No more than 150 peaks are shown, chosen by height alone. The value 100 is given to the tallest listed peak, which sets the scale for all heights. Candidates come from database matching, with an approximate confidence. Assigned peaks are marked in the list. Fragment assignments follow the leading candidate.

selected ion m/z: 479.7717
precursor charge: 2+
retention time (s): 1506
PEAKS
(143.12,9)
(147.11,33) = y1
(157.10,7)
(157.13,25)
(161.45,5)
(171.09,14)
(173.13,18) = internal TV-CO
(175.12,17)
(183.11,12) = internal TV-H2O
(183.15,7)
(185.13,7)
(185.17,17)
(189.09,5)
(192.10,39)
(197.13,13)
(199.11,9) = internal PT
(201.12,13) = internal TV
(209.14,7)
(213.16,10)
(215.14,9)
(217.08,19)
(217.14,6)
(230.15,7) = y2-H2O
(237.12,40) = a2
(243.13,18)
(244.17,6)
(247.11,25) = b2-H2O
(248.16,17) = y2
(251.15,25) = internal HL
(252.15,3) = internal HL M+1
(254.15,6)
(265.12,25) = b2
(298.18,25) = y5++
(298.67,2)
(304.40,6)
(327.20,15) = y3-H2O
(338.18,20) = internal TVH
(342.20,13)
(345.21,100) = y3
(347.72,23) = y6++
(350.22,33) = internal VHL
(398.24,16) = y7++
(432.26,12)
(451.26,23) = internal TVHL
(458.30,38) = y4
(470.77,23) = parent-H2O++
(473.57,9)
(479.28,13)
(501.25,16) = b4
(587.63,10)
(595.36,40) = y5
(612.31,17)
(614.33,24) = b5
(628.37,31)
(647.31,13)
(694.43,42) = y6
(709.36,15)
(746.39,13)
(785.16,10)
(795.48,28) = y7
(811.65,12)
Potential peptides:
1. YTVHLPTK (0.99)
Elemental formula: C45H71N11O12; Theoretical neutral mass: 957.5284 Da; Share of listed intensity explained: 62%; Bonds covered: 7 of 7; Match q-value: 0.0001; Measured neutral mass: 957.529 Da

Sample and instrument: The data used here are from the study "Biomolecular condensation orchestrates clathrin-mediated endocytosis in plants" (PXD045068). Sample species: Arabidopsis thaliana. Conditions of this sample: strain: PSB-D; material: cell suspension culture. Digestion was done with trypsin. Spectrometer: Q Exactive.